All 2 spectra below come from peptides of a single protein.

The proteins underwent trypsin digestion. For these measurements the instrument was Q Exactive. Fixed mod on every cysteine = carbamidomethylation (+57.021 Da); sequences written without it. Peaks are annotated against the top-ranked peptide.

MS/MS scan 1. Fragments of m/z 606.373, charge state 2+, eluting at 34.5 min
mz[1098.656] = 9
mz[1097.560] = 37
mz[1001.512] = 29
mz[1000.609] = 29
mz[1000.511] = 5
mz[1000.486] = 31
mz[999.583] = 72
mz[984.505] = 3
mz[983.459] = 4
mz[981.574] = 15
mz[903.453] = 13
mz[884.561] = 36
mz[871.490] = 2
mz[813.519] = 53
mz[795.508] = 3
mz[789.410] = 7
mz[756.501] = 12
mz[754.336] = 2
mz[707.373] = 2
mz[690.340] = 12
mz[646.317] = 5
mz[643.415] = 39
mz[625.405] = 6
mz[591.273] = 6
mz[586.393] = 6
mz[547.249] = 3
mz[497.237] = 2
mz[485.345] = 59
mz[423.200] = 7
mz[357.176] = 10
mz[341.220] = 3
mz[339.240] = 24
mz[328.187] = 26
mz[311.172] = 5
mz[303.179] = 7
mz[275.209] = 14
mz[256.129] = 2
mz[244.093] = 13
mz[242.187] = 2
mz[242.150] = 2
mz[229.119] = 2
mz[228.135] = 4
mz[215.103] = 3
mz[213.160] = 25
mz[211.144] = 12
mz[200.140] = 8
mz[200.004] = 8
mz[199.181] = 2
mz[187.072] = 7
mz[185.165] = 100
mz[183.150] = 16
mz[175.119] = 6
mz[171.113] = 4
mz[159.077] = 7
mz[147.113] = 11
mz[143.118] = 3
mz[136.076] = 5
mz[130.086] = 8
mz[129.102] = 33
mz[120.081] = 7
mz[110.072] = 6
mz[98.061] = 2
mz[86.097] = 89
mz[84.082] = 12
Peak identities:
m/z 185.165: a_2
m/z 86.097: imm(L/I)
m/z 999.583: y_10
m/z 485.345: y_4
m/z 813.519: y_8
m/z 643.415: y_6
m/z 884.561: y_9
m/z 129.102: y_1-H2O
m/z 328.187: b_3
m/z 213.160: b_2
m/z 339.240: int(PLK)
m/z 183.150: int(PL-CO)
m/z 981.574: y_10-H2O
m/z 275.209: y_2
m/z 244.093: int(DAG)
m/z 84.082: imm(K-NH3)
m/z 756.501: y_7
m/z 211.144: int(PL)
m/z 147.113: y_1
m/z 357.176: int(DAGL)
m/z 1098.656: y_11
m/z 130.086: y_1-NH3
m/z 159.077: int(GT)
m/z 187.072: int(DA)
m/z 625.405: y_6-H2O
m/z 586.393: y_5
m/z 228.135: int(GLG)
m/z 171.113: int(GL)
m/z 143.118: int(GL-CO)
m/z 795.508: y_8-H2O
m/z 215.103: int(VD)
m/z 242.150: int(AGL)
m/z 256.129: int(GTP)
m/z 242.187: int(LK)
Leading candidate: LVDAGLGTPLKK 99%

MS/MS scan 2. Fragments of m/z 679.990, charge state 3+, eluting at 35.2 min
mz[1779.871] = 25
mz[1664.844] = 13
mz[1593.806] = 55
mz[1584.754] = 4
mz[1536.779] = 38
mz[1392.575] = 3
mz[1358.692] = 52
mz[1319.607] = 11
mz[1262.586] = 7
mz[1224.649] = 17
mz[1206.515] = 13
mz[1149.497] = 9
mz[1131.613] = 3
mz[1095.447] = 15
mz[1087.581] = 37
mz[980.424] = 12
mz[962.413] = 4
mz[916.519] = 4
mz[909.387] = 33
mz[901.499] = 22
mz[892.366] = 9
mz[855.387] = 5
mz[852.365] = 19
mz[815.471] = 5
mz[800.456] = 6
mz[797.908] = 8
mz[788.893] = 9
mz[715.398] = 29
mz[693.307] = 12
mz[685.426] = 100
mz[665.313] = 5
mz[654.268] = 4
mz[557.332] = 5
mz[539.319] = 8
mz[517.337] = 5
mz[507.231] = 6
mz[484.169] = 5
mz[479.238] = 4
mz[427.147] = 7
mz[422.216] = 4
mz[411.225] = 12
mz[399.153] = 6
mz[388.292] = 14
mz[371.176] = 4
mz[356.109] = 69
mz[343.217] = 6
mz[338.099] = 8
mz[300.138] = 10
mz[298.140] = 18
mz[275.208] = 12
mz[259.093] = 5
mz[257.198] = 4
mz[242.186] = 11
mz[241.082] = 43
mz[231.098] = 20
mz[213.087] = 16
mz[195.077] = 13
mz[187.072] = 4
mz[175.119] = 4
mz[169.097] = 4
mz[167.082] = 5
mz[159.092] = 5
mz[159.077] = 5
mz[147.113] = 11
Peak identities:
m/z 685.426: y_6
m/z 356.109: b_3-H2O
m/z 1593.806: y_14
m/z 241.082: b_2-H2O
m/z 1536.779: y_13
m/z 1087.581: y_9
m/z 1779.871: y_16
m/z 901.499: y_8
m/z 231.098: a_2
m/z 298.140: int(PAE)
m/z 1224.649: y_10
m/z 213.087: int(DP)
m/z 388.292: y_3
m/z 1664.844: y_15
m/z 275.208: y_2
m/z 411.225: int(PAEL)
m/z 242.186: int(LK)
m/z 147.113: y_1
m/z 788.893: y_14-NH3²⁺
m/z 539.319: int(PAELK)
m/z 427.147: b_4-H2O
m/z 800.456: y_7
m/z 343.217: y_6²⁺
m/z 159.077: int(DA-CO)
m/z 259.093: b_2
m/z 484.169: b_5-H2O
m/z 517.337: y_4
m/z 159.092: imm(W)
m/z 169.097: int(PA)
m/z 257.198: y_2-H2O
m/z 187.072: int(DA)
Leading candidate: EEDAGPTNHWTDPAELKK 99%

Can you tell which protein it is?
Phosphoenolpyruvate carboxykinase [GTP] (pckG, A0A0B7H049, Treponema phagedenis).

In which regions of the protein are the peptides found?
LVDAGLGTPLKK (44-55), EEDAGPTNHWTDPAELKK (83-100).

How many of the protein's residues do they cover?
30 of 615 amino acid residues (5%).